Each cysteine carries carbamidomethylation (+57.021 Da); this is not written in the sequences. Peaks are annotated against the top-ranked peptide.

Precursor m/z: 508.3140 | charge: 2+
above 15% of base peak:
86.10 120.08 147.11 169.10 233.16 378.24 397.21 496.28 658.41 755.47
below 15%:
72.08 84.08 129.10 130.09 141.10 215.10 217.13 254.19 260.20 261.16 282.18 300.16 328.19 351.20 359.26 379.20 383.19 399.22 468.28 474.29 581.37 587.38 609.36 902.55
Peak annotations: 147.11 y1+ | 260.20 y2+ | 359.26 y3+ | 474.29 y4+ | 587.38 y5+ | 658.41 y6+ | 755.47 y7+ | 378.24 y7++ | 261.16 b2+ | 129.10 y1-H2O+ | 130.09 y1-NH3+ | 233.16 a2+ | 141.10 internal-PA-CO | 169.10 internal-PA | 215.10 internal-DV | 282.18 internal-PAI | 300.16 internal-AID | 328.19 internal-IDV | 397.21 internal-PAID | 399.22 internal-AIDV | 496.28 internal-PAIDV | 609.36 internal-PAIDVL | 72.08 imm V | 84.08 imm K-NH3 | 86.10 imm L/I | 120.08 imm F
Top hit: IFPAIDVLK (very strong)
Modifications: none | Calculated mass: 1014.6114 Da | Explained intensity: 95% | Backbone bonds with an ion: 7 of 8 | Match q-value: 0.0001 | Protein match: Transcription termination factor Rho (rho, A0A0H3CG88) | Protein positions: 413-421 | Organism: Caulobacter vibrioides | Stretches of unproven order: I1-F2

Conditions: The material is from Caulobacter vibrioides. Sample details: strain: NA1000 derivative; material: cells; extract: anti-FLAG co-immunoprecipitation after formaldehyde crosslinking. Digestion was done with trypsin. The spectra come from Q Exactive Plus, and fragmentation was by HCD.